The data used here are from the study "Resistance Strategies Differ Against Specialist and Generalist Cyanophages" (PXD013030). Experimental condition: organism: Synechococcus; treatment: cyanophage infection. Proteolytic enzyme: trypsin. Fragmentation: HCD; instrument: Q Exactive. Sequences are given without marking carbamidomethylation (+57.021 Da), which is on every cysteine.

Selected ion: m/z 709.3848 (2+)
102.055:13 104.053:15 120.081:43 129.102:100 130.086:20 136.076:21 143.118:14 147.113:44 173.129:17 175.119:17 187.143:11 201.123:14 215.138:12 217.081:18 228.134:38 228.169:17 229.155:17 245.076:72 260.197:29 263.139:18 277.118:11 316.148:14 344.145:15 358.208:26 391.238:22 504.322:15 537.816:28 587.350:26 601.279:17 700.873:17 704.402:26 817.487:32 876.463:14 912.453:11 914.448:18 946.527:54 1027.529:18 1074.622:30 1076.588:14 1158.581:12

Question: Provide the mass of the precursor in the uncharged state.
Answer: Mass (neutral) 1416.755 Da, computed as (m/z − 1.00728) × 2.

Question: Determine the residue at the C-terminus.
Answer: K (lysine).

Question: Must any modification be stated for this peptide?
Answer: Modifications to report: none.

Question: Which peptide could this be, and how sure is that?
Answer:
1. DEVKEIAEIMLK - 99%

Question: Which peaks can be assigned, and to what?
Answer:
  147.113 y1 +K
  260.197 y2 +L
  391.238 y3 +M
  504.322 y4 +I
  704.402 y6 +AE
  817.487 y7 +I
  946.527 y8 +E
  1074.622 y9 +K
  537.816 y9++
  587.350 y10++ +V
  245.076 b2 +DE
  344.145 b3 +V
  601.279 b5 +KE
  914.448 b8 +IAE
  1027.529 b9 +I
  1158.581 b10 +M
  129.102 y1-H2O
  130.086 y1-NH3
  217.081 a2
  316.148 a3
  700.873 parent-NH3++
  228.169 int(VK)
  102.055 imm E
  104.053 imm M

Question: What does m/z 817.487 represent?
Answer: What appears at m/z 817.487 is y7, namely the last 7 residues (IAEIMLK), charge 1+.

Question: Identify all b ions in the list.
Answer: b2, b3, b5, b8, b9 and b10.